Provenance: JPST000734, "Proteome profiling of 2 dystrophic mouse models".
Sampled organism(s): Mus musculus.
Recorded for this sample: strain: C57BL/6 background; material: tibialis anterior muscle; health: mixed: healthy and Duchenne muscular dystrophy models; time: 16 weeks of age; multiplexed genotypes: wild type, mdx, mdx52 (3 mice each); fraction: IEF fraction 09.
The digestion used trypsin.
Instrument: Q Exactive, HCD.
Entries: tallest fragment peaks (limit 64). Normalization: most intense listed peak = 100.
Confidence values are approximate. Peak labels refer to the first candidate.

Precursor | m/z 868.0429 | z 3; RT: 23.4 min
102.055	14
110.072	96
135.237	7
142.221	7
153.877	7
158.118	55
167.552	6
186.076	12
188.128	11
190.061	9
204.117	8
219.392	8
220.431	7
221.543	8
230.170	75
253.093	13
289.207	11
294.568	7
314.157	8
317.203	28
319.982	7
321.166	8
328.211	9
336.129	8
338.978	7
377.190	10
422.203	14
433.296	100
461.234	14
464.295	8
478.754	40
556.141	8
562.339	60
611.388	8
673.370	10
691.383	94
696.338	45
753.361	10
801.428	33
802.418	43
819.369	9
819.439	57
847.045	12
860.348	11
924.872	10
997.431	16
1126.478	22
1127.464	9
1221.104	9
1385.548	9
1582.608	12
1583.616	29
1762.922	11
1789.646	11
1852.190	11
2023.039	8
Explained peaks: 433.296 [y2+ +GK(tmt)], 562.339 [y3+ +E], 691.383 [y4+ +E], 819.439 [y5+ +Q], 478.754 [y6++ +H], 317.203 [b1+ +(tmt)-S], 696.338 [b4+ +SYE], 753.361 [b5+ +G], 997.431 [b7+ +DE], 1126.478 [b8+ +E], 673.370 [y4-H2O+], 801.428 [y5-H2O+], 802.418 [y5-NH3+], 289.207 [a1+], 253.093 [internal DH], 102.055 [Imm-E], 110.072 [Imm-H], 230.170 [cleaved tag]
Likeliest peptide: (tmt)-SSYEGDEEEEM(ox)DHQEEGK(tmt)
Match confidence: secure
Molecular formula: C100[13C]8H162N24[15N]2O46S; Precursor error: +0.1 ppm; Explained intensity: 65%; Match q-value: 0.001; Source protein: Ubiquitin carboxyl-terminal hydrolase 4 (Usp4, P35123)